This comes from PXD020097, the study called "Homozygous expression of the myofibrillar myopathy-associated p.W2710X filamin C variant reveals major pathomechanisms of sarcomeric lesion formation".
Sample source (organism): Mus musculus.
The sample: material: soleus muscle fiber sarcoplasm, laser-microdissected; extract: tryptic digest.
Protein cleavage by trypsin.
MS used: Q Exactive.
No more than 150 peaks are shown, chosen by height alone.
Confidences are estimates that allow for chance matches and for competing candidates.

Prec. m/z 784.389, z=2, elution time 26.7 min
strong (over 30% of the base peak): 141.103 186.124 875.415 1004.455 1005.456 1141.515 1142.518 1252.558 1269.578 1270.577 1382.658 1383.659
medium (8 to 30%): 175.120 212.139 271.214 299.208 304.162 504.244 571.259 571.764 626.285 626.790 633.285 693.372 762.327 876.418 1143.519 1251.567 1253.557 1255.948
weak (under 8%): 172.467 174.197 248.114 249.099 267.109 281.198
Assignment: (+57.02)-KIQHELEEAEER (prob. 0.45); or (+57.02)-KLQHELEEAEER (prob. 0.45)
Annotated peaks, assuming the first: 175.120 -> y1; 186.124 -> b1; 249.099 -> internal-HE-H2O; 267.109 -> internal-HE; 271.214 -> a2; 281.198 -> b2-H2O; 299.208 -> b2; 304.162 -> y2; 504.244 -> y4; 571.259 -> y9²⁺; 571.764 -> y9²⁺ isotope; 626.285 -> y10-H2O²⁺; 626.790 -> y10-H2O²⁺ isotope; 633.285 -> y5; 693.372 -> b5; 762.327 -> y6; 875.415 -> y7; 876.418 -> y7 isotope; 1004.455 -> y8; 1005.456 -> y8 isotope; 1141.515 -> y9; 1142.518 -> y9 isotope; 1143.519 -> y9 2nd isotope; 1251.567 -> y10-H2O; 1252.558 -> y10-NH3; 1253.557 -> y10-NH3 isotope; 1269.578 -> y10; 1270.577 -> y10 isotope; 1382.658 -> y11; 1383.659 -> y11 isotope